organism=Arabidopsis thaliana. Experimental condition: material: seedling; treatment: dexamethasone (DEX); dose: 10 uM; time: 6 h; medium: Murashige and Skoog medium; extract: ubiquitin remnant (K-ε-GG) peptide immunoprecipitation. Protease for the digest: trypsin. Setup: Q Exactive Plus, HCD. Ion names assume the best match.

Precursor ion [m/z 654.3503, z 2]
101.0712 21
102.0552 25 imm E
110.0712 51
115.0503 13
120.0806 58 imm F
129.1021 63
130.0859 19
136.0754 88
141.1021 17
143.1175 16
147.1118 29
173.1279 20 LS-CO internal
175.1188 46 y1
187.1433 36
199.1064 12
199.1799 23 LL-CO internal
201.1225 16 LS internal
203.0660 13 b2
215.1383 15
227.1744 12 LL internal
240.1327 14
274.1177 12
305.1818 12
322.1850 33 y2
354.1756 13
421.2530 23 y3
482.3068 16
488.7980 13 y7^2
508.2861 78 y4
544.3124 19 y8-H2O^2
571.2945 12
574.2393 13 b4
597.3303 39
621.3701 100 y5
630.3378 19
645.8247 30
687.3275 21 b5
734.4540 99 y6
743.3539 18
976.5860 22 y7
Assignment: SDEK[+114.0429]LLSVFR (confident, 99%)
Chemical formula: C57H94N16O19 | Theoretical neutral mass: 1306.6881 Da | Precursor error: -1.6 ppm | Matched intensity: 53% | Cleavages seen: 8 of 9 | Order not shown by the fragments: S1-D2